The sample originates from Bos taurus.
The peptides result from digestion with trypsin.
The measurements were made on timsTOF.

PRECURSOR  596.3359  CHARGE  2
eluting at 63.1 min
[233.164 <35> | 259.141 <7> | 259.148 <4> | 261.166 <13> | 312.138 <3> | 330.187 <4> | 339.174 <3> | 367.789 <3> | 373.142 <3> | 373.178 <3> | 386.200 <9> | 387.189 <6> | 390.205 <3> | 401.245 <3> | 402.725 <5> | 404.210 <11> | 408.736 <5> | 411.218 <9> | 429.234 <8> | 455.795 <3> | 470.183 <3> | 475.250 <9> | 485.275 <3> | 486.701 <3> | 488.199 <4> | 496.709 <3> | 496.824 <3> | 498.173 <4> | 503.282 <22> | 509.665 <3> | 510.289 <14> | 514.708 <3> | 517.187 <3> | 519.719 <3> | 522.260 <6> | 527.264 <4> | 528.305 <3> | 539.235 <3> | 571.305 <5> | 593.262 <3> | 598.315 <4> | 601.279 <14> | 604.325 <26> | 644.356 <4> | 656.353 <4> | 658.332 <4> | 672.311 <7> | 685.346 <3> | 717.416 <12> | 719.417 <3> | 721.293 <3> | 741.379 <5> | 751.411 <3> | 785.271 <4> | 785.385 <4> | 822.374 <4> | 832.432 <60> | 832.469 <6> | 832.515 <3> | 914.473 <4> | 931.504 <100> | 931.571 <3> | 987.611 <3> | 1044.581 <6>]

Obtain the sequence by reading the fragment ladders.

Given a precursor m/z of 596.3359 and a charge of 2+, the neutral mass equals 1190.657 Da.

y ladder from the C-terminus, baseline water + proton = 19.018:
y(n) 404.210: +385.192 = a stretch of undetermined residues
y(n) 503.282: +99.072 = V
y(n) 604.325: +101.043 = T
y(n) 717.416: +113.091 = L/I
y(n) 832.432: +115.016 = D
y(n) 931.504: +99.072 = V
y(n) 1044.581: +113.077 = L/I
Beyond the last y ion, up to the whole peptide (MH+): 147.08 = F

Together the steps give FLVDLTV<gap 385.192>, with each open stretch written as its mass. L stands for leucine or isoleucine, which have the same mass.

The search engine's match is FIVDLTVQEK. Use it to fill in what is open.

The gap of 385.192 is QEK, calculated 385.196.
The peptide's calculated mass is 1190.655 Da.

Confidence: 99%
Annotation:
a2: 233.164
y3-H2O: 386.200
y3-NH3: 387.189
y3: 404.210
int(VDLT): 429.234
b4: 475.250
y4-H2O: 485.275
y4: 503.282
y5: 604.325
y6: 717.416
y7: 832.432
y8-NH3: 914.473
y8: 931.504
y9: 1044.581